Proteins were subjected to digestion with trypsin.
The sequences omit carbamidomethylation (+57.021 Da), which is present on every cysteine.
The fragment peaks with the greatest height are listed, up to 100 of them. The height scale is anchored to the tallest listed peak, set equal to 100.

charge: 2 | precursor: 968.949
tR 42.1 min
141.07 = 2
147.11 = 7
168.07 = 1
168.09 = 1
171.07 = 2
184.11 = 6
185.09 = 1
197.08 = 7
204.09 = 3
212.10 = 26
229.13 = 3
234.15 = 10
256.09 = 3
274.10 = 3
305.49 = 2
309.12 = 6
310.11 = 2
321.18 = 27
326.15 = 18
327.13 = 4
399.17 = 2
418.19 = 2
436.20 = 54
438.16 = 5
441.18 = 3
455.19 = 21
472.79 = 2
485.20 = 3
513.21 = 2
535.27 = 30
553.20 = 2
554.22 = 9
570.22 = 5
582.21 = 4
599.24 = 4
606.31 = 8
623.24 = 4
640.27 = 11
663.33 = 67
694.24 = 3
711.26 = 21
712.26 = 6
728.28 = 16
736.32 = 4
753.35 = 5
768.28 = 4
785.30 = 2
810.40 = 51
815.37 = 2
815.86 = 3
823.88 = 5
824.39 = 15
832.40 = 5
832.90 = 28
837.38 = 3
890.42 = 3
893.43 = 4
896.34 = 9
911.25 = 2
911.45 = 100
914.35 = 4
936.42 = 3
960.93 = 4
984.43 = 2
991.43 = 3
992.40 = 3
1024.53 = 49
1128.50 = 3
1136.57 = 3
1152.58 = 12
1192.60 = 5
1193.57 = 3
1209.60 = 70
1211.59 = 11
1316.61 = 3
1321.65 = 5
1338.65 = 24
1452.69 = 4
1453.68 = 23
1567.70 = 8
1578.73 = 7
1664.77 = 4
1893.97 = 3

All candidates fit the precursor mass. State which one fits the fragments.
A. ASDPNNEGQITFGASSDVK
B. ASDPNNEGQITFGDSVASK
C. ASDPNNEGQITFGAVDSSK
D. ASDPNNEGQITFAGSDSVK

C; ASDPNNEGQITFGAVDSSK.

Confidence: 99%
Annotation: y(1) = 147.11, y(2) = 234.15, y(3) = 321.18, y(4) = 436.20, y(5) = 535.27, y(6) = 606.31, y(7) = 663.33, y(8) = 810.40, y(9) = 911.45, y(10) = 1024.53, y(11) = 1152.58, y(12) = 1209.60, y(13) = 1338.65, y(14) = 1452.69, y(16)++ = 832.40, b(3) = 274.10, b(5) = 485.20, b(6) = 599.24, b(7) = 728.28, b(8) = 785.30, y(4)-H2O = 418.19, y(9)-H2O = 893.43, y(12)-NH3 = 1192.60, y(16)-NH3++ = 823.88, b(2)-H2O = 141.07, b(3)-H2O = 256.09, b(6)-NH3 = 582.21, b(7)-NH3 = 711.26, b(8)-NH3 = 768.28, b(9)-NH3 = 896.34, int. PN-CO = 184.11, int. PN = 212.10, int. PNN = 326.15, int. DPN = 327.13, int. PNNE = 455.19, int. PNNEGQ = 640.27